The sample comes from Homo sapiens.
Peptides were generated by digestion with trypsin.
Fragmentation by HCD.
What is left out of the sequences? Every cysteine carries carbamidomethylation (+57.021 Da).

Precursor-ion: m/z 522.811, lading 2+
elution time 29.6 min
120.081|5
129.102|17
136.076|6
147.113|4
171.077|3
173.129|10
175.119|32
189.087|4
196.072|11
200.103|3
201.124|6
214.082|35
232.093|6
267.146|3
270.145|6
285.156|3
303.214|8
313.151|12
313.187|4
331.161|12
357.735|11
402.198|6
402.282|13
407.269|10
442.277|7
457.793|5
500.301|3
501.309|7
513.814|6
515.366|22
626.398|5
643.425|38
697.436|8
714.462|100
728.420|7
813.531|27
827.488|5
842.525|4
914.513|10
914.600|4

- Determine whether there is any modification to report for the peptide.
  Yes. On the peptide: carbamylation on the N-terminus.

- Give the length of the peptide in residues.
  Residue count: 9.

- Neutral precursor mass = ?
  Neutral mass: 1043.607 Da; formula: (m/z − 1.00728) × 2.

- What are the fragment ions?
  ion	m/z
y1	175.119
y2	303.214
y3	402.282
y4	515.366
y5	643.425
y6	714.462
y6++	357.735
y7	813.531
y7++	407.269
y8++	457.793
b2	232.093
b3	331.161
b4	402.198
y5-NH3	626.398
y6-NH3	697.436
b2-H2O	214.082
b3-H2O	313.151
internal TV-CO	173.129
internal AQ	200.103
internal TV	201.124
internal AQL	313.187

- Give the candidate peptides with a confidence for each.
  [Carbamyl]-STVAQLVKR
Estimated confidence: confident, 99%

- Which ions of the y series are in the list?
  y1, y2, y3, y4, y5, y6, y7 and y8.

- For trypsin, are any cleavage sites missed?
  n = 1; after K8.

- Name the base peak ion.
  The ion y6 gives the peak at m/z 714.462; it corresponds to the last 6 residues (AQLVKR), charge 1+.